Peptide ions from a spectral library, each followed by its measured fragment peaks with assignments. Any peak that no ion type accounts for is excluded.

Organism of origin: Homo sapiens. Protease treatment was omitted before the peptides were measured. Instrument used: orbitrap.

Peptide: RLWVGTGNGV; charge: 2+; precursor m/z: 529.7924
BEGIN PEAKS
mz[86.097]=52 <imm. L/I>
mz[118.087]=33 <y1>
mz[159.077]=11 <int(GT)>
mz[172.072]=12 <int(GN)>
mz[175.108]=39 <y2>
mz[270.194]=19 <b2>
mz[329.146]=11 <y4-NH3>
mz[428.280]=19 <a3>
mz[456.273]=53 <b3>
mz[462.245]=12 <b9-H2O 2+>
mz[471.249]=24 <b9 2+>
mz[486.230]=11 <y6-H2O>
mz[487.214]=14 <y6-NH3>
mz[520.786]=16 <parent-H2O 2+>
mz[527.346]=76 <a4>
mz[555.340]=100 <b4>
mz[612.364]=45 <b5>
mz[685.415]=28 <a6>
mz[713.412]=36 <b6>
mz[770.432]=40 <b7>
mz[884.476]=35 <b8>
mz[941.500]=18 <b9>
END PEAKS
Posterior probability: 0.99